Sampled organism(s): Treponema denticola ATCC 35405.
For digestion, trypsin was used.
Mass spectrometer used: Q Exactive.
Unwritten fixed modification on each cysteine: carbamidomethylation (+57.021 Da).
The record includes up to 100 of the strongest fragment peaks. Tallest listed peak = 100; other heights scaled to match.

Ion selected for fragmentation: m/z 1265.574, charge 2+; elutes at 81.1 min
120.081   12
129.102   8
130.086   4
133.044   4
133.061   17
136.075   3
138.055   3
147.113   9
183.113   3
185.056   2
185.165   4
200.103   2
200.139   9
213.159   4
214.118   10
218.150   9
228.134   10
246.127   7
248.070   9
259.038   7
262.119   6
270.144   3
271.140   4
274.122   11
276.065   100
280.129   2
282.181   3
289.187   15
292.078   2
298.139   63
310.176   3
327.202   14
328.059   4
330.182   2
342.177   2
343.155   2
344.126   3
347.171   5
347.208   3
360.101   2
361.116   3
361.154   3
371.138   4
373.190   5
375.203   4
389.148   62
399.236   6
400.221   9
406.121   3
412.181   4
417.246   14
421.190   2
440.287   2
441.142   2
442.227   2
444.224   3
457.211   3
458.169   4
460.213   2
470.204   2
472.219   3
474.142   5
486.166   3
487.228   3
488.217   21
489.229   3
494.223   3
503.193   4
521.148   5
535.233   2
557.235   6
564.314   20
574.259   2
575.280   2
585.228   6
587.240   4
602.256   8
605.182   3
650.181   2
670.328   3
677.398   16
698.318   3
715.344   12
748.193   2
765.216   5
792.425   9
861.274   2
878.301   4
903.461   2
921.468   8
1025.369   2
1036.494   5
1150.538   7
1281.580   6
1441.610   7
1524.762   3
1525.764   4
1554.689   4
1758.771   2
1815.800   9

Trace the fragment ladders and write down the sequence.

Precursor record: m/z 1265.574 | charge 2+ | neutral mass 2529.133 Da.

y series, C-terminal end first, starting from the mass of water plus a proton (19.018):
y1 147.113: +128.095 = K
y2 218.150: +71.037 = A
y3 289.187: +71.037 = A
y4 417.246: +128.059 = Q
y5 564.314: +147.068 = F
y6 677.398: +113.084 = L/I
y7 792.425: +115.027 = D
y8 921.468: +129.043 = E
y9 1036.494: +115.026 = D
y10 1150.538: +114.044 = N
y11 1281.580: +131.042 = M
y12 1441.610: +160.030 = C(+57.02)
y13 1554.689: +113.079 = L/I
y15 1758.771: +204.082 = perhaps F + G (order unknown)
y16 1815.800: +57.029 = G
Whole peptide (MH+) minus the last y ion: 714.34 = unidentified residues

b series, N-terminal end first, starting from the mass of a proton (1.007):
b2 276.065: +275.058 = perhaps C(+57.02) + D (order unknown)
b3 389.148: +113.083 = L/I
b4 488.217: +99.069 = V
b5 602.256: +114.039 = N
b6 715.344: +113.088 = L/I

These singly charged ions give only part of the sequence: (275.058 Da)LVNLG(204.082 Da)LCMNDEDLFQAAK. L = Leu or Ile.

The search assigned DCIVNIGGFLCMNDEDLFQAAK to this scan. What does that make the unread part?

DC[+57.0215] weighs 275.058, for the gap of 275.058.
GF weighs 204.090, for the gap of 204.082.
Peptide mass: 2529.134 Da (calculated).

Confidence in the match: 0.99
Peak labels:
120.081,Imm-F
129.102,y1-H2O
130.086,y1-NH3
133.044,Imm-C(cam)
147.113,y1
185.165,internal-IV-CO
200.103,internal-QA
200.139,y2-H2O
213.159,internal-IV
214.118,internal-VN
218.150,y2
228.134,internal-NI
246.127,internal-CI-CO
248.070,a2
262.119,internal-GGF
271.140,internal-QAA
274.122,internal-CI
276.065,b2
289.187,y3
292.078,internal-CM
327.202,internal-IVN
342.177,internal-NIGG
347.171,internal-FQA
360.101,internal-DED
361.116,internal-MND
361.154,a3
371.138,b3-H2O
373.190,internal-CIV
375.203,internal-IGGF
389.148,b3
399.236,y4-H2O
400.221,y4-NH3
406.121,internal-CMN
417.246,y4
421.190,internal-FLC
440.287,internal-IVNI
470.204,b4-H2O
488.217,b4
521.148,internal-CMND
564.314,y5
585.228,b5-NH3
602.256,b5
677.398,y6
698.318,b6-NH3
715.344,b6
792.425,y7
903.461,y8-H2O
921.468,y8
1036.494,y9
1150.538,y10
1281.580,y11
1441.610,y12
1554.689,y13
1758.771,y15
1815.800,y16